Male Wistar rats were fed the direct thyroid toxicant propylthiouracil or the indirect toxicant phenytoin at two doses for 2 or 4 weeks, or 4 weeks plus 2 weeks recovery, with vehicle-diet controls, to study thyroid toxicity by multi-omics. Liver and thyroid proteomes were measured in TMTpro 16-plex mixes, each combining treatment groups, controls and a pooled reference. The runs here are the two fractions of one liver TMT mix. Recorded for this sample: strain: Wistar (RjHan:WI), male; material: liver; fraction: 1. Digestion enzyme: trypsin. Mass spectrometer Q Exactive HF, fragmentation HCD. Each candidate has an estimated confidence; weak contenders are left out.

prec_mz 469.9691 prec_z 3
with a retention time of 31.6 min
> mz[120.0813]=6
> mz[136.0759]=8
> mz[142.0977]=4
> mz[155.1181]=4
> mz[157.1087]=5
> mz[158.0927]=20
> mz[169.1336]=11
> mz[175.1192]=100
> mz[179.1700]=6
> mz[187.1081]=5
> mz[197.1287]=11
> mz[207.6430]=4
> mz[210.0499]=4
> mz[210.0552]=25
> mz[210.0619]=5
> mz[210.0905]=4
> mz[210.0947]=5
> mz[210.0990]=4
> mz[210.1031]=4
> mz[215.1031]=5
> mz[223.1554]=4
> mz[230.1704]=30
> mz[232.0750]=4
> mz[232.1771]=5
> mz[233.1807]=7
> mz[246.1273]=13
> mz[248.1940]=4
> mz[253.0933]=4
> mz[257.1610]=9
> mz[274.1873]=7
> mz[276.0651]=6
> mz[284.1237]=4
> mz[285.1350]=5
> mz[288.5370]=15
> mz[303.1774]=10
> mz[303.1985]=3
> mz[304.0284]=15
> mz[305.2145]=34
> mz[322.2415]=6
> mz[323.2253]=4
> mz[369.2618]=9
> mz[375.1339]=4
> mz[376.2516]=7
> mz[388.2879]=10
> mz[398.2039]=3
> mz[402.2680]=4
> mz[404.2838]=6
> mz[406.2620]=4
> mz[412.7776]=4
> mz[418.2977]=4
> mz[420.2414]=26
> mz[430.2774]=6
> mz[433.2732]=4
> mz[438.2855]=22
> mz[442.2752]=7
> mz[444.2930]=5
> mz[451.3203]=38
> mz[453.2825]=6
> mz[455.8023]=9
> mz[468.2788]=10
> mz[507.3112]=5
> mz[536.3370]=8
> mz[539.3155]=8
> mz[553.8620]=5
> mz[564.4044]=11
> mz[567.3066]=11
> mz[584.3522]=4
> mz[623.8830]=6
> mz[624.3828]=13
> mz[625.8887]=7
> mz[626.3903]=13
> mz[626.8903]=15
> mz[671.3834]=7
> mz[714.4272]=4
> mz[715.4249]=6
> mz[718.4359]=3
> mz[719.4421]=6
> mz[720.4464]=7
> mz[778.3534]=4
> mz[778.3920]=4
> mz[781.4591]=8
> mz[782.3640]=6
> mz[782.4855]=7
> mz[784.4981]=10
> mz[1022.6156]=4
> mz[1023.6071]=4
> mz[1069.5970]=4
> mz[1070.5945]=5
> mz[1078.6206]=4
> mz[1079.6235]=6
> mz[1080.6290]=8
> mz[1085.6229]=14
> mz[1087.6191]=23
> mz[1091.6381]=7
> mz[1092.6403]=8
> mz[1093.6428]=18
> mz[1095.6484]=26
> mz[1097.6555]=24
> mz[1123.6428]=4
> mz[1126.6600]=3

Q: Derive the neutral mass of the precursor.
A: 1406.885 Da, calculated as (m/z − 1.00728) × 3.

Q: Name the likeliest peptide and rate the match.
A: [+304.2071]-K[+304.2071]SNPVVR (confidence 90%)

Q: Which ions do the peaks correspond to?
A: 175.1192 y1 +R; 274.1873 y2 +V; 584.3522 y5 +NPV; 671.3834 y6 +S; 369.2618 b1++ +[+304.2071]-K[+304.2071]; 412.7776 b2++ +S; 157.1087 y1-H2O; 158.0927 y1-NH3; 257.1610 y2-NH3; 453.2825 y4-NH3; 305.2145 whole tag

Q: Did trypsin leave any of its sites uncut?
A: Missed cleavages: 1; C-terminal to K1.

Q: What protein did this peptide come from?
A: NADH-cytochrome b5 reductase 3 (Cyb5r3, P20070), residues 164 to 170.

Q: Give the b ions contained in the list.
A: b1 and b2.

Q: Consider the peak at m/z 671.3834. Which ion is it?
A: What appears at m/z 671.3834 is y6, namely the last 6 residues (SNPVVR), charge 1+.